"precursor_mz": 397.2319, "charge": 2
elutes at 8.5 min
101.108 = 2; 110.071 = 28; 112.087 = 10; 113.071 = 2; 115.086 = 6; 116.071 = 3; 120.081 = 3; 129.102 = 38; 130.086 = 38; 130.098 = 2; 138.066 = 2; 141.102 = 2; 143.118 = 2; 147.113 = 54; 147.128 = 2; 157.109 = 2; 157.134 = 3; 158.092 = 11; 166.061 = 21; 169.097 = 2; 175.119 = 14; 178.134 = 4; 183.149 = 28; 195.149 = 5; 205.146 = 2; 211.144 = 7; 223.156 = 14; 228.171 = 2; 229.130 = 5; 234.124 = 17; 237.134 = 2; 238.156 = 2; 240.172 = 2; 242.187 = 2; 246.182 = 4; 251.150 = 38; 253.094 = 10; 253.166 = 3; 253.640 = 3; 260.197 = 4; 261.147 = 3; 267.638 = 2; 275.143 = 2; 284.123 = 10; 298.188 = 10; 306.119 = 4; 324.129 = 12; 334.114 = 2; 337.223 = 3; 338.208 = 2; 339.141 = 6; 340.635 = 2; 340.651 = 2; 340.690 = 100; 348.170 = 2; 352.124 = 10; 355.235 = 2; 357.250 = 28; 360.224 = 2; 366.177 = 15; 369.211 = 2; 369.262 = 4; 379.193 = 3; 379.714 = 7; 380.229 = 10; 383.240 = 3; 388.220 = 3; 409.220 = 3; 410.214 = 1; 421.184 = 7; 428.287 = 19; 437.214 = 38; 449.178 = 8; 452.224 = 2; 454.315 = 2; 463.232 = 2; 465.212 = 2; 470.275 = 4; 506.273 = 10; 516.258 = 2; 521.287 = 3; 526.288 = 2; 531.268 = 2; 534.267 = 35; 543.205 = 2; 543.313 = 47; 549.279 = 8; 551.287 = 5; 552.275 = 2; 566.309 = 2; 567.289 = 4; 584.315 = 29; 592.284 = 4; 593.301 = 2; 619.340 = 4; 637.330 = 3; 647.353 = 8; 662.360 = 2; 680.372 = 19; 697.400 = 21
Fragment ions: 101.108 -> immonium K, 110.071 -> immonium H, 129.102 -> y1-H2O, 130.086 -> y1-NH3, 141.102 -> int. AP-CO, 147.113 -> y1, 169.097 -> int. AP, 183.149 -> int. PI-CO, 211.144 -> int. PI, 223.156 -> a2, 242.187 -> y2-H2O, 251.150 -> b2, 253.094 -> int. HD, 260.197 -> y2, 267.638 -> b5++, 284.123 -> int. DAP, 324.129 -> int. HDA, 340.690 -> y6++, 348.170 -> b3-H2O, 357.250 -> y3, 366.177 -> b3, 409.220 -> a4, 421.184 -> int. HDAP, 428.287 -> y4, 437.214 -> b4, 506.273 -> a5, 516.258 -> b5-H2O, 526.288 -> y5-NH3, 534.267 -> b5, 543.313 -> y5, 647.353 -> b6, 662.360 -> y6-H2O, 680.372 -> y6
Suggested sequence: LHDAPIK
Conf.: 99%
Modified residues: none; Elemental formula: C36H60N10O10; Calculated monoisotopic mass: 792.4494 Da; Intensity explained: 66%; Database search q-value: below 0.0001; Species: Akkermansia muciniphila; Neutral mass: 792.449 Da; Stretches of unproven order: none

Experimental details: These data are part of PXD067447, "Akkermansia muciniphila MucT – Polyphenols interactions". The sample is from Akkermansia muciniphila ATCC BAA-835. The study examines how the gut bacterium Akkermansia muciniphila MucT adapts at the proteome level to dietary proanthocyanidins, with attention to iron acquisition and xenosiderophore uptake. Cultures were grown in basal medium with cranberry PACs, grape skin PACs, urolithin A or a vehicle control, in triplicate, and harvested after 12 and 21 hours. The sample: strain: MucT (ATCC BAA-835); material: cells; medium: basal medium; treatment: vehicle control; time: 21 h. Digestion enzyme: trypsin. The instrument in this experiment was Orbitrap Exploris 480; ions were fragmented by HCD.